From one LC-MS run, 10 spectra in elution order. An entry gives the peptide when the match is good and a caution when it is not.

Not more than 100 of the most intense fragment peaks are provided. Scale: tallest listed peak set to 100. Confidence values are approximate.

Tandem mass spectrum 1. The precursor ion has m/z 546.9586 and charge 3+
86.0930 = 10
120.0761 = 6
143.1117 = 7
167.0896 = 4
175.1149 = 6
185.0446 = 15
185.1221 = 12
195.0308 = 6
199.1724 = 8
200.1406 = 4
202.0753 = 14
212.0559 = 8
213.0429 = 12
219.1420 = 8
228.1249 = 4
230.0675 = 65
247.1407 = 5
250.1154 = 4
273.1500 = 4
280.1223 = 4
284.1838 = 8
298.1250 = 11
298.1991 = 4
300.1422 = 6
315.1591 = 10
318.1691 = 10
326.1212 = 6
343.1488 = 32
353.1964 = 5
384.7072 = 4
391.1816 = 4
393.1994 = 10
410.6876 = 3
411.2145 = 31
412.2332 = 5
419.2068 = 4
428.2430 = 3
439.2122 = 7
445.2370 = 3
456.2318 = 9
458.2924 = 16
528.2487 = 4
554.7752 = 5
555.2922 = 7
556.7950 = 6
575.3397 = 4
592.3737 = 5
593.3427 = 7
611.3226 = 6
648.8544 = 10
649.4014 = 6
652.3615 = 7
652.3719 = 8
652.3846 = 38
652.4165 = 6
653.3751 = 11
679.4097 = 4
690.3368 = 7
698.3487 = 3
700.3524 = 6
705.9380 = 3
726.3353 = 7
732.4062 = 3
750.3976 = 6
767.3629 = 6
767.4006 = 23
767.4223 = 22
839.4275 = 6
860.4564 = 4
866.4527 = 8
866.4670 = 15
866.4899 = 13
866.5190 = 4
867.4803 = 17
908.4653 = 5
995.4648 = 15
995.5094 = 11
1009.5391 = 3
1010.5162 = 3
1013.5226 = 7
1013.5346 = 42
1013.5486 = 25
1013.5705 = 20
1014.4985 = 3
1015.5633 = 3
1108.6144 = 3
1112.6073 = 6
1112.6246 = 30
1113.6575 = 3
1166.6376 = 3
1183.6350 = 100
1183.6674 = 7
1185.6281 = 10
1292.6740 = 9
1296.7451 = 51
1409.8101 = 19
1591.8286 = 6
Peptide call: DNLIAVFVDH(+57.02)GLLR
Probability correct: 70%
Fragment annotation:
439.2122 b4-NH3
652.3846 y5
750.3976 y6-NH3
767.4223 y6
866.4899 y7
1013.5486 y8
1112.6246 y9
1166.6376 y10-NH3
1183.6674 y10
1296.7451 y11
1409.8101 y12

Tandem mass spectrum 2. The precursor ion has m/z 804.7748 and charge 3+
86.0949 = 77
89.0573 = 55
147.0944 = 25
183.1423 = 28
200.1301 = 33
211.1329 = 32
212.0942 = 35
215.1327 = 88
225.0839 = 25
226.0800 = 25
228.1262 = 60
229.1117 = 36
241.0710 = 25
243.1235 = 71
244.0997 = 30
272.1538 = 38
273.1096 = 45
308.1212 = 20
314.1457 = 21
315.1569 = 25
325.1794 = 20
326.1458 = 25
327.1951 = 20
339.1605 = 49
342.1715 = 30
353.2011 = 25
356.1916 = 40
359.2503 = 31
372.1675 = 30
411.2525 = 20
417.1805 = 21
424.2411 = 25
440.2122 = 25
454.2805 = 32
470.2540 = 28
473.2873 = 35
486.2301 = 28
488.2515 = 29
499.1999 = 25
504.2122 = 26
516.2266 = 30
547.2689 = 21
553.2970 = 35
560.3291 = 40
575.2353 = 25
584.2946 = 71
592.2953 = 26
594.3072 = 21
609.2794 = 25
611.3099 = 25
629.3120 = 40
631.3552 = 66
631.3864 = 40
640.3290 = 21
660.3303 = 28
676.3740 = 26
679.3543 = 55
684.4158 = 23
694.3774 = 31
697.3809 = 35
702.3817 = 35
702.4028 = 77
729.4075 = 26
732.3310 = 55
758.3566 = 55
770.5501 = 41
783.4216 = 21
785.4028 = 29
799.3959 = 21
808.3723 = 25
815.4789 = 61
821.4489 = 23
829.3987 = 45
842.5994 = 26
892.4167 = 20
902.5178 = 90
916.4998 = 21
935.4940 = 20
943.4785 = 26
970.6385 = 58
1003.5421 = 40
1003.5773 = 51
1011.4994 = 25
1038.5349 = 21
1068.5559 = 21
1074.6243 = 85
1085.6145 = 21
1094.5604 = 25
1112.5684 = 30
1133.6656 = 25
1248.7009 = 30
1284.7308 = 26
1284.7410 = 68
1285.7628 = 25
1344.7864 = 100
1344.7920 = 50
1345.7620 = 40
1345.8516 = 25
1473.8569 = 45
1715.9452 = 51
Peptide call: no reliable match

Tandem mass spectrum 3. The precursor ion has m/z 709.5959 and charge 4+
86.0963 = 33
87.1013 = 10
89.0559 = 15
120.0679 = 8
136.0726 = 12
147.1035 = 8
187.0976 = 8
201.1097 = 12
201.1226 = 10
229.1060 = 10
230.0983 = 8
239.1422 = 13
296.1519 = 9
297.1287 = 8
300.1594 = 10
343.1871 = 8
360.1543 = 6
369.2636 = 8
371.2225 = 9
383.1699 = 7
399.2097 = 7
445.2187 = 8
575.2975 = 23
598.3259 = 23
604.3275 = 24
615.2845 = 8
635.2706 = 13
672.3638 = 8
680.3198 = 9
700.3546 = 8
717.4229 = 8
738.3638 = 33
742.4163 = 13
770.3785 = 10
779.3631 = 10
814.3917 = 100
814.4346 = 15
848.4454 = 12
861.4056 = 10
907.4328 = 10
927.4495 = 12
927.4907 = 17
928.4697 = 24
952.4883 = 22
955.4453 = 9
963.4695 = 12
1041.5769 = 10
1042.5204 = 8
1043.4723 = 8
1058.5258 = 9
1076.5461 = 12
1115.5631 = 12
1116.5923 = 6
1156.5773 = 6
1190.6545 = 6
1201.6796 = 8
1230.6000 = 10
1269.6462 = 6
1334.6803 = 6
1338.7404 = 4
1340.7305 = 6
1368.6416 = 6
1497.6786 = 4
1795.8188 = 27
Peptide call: (+57.02)-VRLGDTDLIAEVEHDYTIYGEELK
Probability correct: 35%
Fragment annotation:
86.0963 immonium L/I
136.0726 immonium Y
371.2225 y3-H2O
575.2975 y5
598.3259 b5
738.3638 y6
814.3917 b7
927.4907 b8
952.4883 y8
1115.5631 y9
1230.6000 y10
1795.8188 y15

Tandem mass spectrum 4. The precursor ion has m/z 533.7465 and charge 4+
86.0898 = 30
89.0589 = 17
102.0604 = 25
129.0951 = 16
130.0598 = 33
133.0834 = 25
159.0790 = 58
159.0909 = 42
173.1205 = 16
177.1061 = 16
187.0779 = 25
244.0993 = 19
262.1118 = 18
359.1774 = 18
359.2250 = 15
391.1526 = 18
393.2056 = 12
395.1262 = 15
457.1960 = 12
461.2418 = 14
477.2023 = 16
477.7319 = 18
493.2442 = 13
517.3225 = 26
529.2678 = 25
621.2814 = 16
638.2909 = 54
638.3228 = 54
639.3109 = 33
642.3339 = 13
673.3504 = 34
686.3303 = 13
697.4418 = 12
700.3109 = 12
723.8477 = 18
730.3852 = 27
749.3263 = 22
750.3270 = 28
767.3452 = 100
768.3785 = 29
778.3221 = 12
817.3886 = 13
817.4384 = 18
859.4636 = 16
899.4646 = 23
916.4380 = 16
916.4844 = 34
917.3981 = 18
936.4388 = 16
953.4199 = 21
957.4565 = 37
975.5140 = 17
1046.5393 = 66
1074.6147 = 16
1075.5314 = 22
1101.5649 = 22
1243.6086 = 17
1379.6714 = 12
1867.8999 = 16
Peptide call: no confident match

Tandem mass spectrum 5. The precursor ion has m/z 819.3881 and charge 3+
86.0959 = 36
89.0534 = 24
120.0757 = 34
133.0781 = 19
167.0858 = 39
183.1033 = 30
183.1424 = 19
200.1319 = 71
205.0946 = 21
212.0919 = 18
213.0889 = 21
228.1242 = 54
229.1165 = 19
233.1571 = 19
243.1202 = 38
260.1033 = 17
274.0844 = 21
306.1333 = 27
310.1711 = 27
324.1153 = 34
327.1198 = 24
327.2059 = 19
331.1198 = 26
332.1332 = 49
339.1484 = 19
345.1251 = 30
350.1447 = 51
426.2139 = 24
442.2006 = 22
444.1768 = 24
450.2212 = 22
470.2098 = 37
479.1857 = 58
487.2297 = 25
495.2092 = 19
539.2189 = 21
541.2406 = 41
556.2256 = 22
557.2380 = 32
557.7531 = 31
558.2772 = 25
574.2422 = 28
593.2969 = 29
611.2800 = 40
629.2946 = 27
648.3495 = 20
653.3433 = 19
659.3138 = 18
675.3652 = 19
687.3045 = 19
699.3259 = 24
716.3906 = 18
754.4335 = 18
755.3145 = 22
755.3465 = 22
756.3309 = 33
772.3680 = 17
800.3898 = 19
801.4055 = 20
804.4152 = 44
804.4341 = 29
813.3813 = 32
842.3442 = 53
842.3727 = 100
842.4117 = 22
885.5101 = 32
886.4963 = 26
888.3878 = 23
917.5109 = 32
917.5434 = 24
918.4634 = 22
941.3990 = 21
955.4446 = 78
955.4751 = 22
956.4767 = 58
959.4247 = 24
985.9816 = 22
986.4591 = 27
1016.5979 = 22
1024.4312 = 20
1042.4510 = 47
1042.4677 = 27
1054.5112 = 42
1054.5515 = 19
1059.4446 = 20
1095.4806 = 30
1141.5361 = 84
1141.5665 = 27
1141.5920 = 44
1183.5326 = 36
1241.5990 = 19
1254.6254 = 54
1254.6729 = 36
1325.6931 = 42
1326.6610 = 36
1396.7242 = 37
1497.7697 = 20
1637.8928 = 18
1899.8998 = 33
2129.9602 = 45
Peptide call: QVVC(+57.02)AASDGATAALSVISYLEH(+57.02)H
Probability correct: 35%
Could also be: QVVC(+57.02)AASDGATAALSVISYLEHH(+57.02), 30%; QVVC(+57.02)AASDGATAALSVISYLE(+57.02)HH, 10%
Fragment annotation, assuming the first:
86.0959 immonium L/I
310.1711 b3-NH3
327.2059 b3
470.2098 b4-NH3
487.2297 b4
541.2406 b5-NH3
558.2772 b5
699.3259 b7-NH3
755.3465 y5
804.4152 y15-H2O^2
813.3813 prec-H2O^3
842.3727 y6
888.3878 b9
941.3990 b10-H2O
955.4751 y7
959.4247 b10
1042.4677 b11-H2O
1054.5515 y8
1141.5665 y9
1254.6254 y10
1325.6931 y11
1396.7242 y12
1497.7697 y13
2129.9602 y20

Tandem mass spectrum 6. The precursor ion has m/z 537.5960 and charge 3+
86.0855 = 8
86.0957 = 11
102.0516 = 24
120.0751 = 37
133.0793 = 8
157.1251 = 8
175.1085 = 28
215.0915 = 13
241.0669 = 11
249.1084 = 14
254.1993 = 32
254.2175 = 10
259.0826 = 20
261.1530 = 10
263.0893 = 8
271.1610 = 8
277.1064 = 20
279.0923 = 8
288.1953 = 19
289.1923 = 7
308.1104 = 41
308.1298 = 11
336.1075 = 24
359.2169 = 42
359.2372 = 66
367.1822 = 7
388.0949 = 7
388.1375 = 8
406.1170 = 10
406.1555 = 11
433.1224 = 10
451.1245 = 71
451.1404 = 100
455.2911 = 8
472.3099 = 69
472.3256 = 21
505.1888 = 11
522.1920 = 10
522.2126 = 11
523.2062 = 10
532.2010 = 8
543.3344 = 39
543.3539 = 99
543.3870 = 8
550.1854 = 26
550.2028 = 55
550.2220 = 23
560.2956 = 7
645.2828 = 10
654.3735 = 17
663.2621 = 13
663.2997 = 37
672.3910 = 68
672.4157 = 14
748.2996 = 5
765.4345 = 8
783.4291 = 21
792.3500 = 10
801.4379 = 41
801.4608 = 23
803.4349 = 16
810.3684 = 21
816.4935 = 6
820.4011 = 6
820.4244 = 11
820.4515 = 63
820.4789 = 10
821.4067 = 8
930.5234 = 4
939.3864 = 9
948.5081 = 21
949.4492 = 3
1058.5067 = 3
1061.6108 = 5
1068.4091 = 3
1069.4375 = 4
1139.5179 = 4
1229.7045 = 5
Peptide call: DYD(+57.02)VLFEEAIALR
Probability correct: 50%
Could also be: (+57.02)-DYDVLFEEAIALR, 15%; D(+57.02)YDVLFEEAIALR, 10%
Fragment annotation, assuming the first:
86.0957 immonium L/I
279.0923 b2
359.2372 y3
451.1404 b3
455.2911 y4-NH3
472.3256 y4
532.2010 b4-H2O
543.3539 y5
550.2220 b4
645.2828 b5-H2O
663.2997 b5
672.4157 y6
783.4291 y7-H2O
792.3500 b6-H2O
801.4379 y7
810.3684 b6
948.5081 y8
1061.6108 y9

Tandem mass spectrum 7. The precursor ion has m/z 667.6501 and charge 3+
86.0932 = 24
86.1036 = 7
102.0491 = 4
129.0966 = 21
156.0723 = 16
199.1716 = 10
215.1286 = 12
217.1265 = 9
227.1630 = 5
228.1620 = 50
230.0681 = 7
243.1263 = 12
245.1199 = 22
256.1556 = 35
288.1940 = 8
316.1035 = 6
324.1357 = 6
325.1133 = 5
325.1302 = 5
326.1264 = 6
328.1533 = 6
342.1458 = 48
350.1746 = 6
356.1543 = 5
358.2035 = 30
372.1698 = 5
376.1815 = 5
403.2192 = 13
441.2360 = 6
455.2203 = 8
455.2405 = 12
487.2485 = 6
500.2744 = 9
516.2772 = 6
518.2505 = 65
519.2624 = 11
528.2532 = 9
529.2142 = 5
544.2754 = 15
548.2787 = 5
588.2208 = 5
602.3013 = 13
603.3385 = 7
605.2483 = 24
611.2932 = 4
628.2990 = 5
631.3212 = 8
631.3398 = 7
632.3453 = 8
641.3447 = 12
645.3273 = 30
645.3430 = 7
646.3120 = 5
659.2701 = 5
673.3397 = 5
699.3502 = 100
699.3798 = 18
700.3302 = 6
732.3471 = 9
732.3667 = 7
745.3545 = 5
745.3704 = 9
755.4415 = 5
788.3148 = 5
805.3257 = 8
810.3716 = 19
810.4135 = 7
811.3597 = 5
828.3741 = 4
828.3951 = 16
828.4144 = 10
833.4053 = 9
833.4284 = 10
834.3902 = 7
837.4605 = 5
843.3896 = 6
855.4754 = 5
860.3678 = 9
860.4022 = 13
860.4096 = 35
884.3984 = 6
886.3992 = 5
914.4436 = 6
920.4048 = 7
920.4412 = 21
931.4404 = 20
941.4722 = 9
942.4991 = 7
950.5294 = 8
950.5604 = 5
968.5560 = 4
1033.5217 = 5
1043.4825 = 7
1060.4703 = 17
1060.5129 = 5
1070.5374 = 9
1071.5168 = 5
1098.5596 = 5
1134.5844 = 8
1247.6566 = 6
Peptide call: (+57.02)-VVFDLNDAEIEPFLWH
Probability correct: 70%
Could also be: VVFD(+57.02)LNDAEIEPFLWH, 5%
Fragment annotation, assuming the first:
86.0932 immonium L/I
156.0723 y1
350.1746 y5^2
372.1698 EIE internal
376.1815 FDL internal
455.2405 y3
487.2485 IEPF internal
518.2505 b4
602.3013 y4
631.3398 b5
699.3502 y5
745.3704 b6
810.3716 y6-H2O
828.3951 y6
843.3896 b7-NH3
860.4096 b7
914.4436 b8-NH3
931.4404 b8
941.4722 y7
1043.4825 b9-NH3
1060.5129 b9
1070.5374 y8

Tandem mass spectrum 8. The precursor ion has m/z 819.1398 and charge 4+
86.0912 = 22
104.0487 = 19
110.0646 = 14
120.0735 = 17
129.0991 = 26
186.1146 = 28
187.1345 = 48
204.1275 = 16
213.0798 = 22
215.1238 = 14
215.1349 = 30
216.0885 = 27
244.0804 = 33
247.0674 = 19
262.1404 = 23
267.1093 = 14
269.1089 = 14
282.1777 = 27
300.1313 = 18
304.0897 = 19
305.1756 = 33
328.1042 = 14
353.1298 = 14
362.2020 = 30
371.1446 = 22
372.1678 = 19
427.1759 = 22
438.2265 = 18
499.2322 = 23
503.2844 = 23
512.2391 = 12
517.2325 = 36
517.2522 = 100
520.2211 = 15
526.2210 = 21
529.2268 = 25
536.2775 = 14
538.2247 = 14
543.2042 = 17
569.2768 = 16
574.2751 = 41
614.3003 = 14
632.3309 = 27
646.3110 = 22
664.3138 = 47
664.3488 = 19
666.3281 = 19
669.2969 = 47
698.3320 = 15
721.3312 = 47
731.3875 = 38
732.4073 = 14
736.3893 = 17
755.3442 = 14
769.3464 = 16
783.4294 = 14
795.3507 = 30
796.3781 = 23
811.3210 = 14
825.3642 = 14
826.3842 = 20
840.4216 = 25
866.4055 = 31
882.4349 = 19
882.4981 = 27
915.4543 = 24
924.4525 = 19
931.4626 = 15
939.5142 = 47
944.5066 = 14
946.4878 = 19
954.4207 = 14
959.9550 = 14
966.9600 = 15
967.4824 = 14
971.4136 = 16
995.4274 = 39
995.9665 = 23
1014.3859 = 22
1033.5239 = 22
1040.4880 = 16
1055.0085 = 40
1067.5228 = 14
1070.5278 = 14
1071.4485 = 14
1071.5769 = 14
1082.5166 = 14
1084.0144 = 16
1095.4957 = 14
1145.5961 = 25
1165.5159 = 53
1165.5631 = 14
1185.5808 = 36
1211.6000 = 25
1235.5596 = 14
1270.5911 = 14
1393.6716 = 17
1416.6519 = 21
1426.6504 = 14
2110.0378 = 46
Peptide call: TLLKPDDVMDGVASMIH(+57.02)EVGIEAMFPDGTK
Probability correct: 25%
Could also be: TLLKPDDVMDGVASM(+57.02)IHEVGIEAMFPDGTK, 5%
Fragment annotation, assuming the first:
215.1349 b2
517.2522 y5
574.2751 y11-H2O^2
646.3110 y6-H2O
783.4294 b7
866.4055 y8
882.4981 b8
959.9550 y17^2
1055.0085 b19^2
1165.5631 y11
1185.5808 b11
1393.6716 y13

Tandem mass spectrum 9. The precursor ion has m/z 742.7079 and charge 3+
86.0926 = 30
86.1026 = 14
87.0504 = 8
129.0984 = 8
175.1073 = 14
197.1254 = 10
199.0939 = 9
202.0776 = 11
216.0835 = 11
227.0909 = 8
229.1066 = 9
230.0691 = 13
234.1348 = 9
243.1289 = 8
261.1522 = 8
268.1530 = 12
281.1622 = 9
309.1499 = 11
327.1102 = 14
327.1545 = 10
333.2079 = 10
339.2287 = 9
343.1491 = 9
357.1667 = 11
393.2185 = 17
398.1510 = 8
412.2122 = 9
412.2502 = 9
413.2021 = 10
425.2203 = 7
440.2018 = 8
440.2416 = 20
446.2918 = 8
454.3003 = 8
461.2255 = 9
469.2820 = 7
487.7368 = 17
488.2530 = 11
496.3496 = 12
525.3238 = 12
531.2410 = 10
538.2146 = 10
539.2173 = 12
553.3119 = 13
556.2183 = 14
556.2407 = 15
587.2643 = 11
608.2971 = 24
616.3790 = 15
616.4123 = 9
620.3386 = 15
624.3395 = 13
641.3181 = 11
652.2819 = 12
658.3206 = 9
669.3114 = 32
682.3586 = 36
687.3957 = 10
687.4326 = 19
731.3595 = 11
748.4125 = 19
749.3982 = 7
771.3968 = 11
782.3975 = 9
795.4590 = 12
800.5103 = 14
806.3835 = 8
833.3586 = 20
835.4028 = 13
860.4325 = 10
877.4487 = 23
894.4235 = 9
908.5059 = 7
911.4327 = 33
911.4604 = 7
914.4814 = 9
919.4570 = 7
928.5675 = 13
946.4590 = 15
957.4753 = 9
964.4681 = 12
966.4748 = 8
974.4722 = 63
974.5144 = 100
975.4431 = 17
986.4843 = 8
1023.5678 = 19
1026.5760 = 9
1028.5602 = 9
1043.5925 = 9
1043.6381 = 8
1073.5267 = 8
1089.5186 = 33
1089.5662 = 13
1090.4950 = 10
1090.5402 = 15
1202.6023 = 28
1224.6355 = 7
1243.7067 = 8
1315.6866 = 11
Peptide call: (+57.02)-GDPASALLEILDPEQNIAFR
Probability correct: 60%
Could also be: GD(+57.02)PASALLEILDPEQNIAFR, 10%
Fragment annotation, assuming the first:
202.0776 a2
393.2185 y3
538.2146 b6-H2O
556.2407 b6
620.3386 y5
641.3181 a7
669.3114 b7
748.4125 y6
782.3975 b8
860.4325 y7-NH3
877.4487 y7
911.4604 b9
957.4753 y8-NH3
974.5144 y8
1089.5186 y9
1202.6023 y10
1315.6866 y11

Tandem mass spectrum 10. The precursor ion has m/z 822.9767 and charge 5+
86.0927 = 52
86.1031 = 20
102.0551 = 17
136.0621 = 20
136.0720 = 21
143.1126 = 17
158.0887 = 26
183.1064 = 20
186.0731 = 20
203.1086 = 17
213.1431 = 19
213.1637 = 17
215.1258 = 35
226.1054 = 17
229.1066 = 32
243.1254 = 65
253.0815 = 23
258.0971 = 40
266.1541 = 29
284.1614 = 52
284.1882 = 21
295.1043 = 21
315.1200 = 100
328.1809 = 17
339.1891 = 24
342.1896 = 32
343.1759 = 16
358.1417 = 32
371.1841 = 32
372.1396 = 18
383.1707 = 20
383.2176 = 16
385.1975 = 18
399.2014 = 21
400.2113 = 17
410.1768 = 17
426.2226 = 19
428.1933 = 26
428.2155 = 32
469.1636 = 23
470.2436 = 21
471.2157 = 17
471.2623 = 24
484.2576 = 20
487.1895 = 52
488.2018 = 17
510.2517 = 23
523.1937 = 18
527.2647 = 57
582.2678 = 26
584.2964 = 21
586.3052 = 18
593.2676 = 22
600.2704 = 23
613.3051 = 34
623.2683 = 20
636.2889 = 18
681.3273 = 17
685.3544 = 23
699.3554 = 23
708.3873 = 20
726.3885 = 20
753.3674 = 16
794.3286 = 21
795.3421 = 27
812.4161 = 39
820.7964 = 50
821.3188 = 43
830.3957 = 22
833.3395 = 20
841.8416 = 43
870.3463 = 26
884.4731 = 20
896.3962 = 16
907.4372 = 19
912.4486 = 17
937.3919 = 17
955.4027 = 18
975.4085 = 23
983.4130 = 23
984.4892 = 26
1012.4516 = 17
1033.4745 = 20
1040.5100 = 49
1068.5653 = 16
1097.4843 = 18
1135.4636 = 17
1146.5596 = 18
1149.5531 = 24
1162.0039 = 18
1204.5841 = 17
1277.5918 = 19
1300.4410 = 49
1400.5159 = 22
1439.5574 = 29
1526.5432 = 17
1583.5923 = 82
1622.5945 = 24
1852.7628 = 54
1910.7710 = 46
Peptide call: (+57.02)-GAEIVLDGVEYMVLELEDILGIVGSGSC(+57.02)C(+57.02)HTNSHDHK
Probability correct: 15%
Could also be: GAE(+57.02)IVLDGVEYMVLELEDILGIVGSGSC(+57.02)C(+57.02)HTNSHDHK, 15%
Fragment annotation, assuming the first:
102.0551 immonium E
136.0720 immonium Y
158.0887 a2
399.2014 y3
428.2155 b4
812.4161 b8
833.3395 y15-NH3^2
841.8416 y15^2
983.4130 y18^2
1040.5100 b10
1097.4843 y20^2
1135.4636 y9
1162.0039 y21^2
1439.5574 y12
1583.5923 y14
1852.7628 y17

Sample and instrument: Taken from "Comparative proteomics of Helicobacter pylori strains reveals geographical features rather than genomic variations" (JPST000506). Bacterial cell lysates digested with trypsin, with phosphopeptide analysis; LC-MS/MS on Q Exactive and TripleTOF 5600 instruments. Experimental condition: organism: Helicobacter pylori. Proteolytic enzyme: trypsin.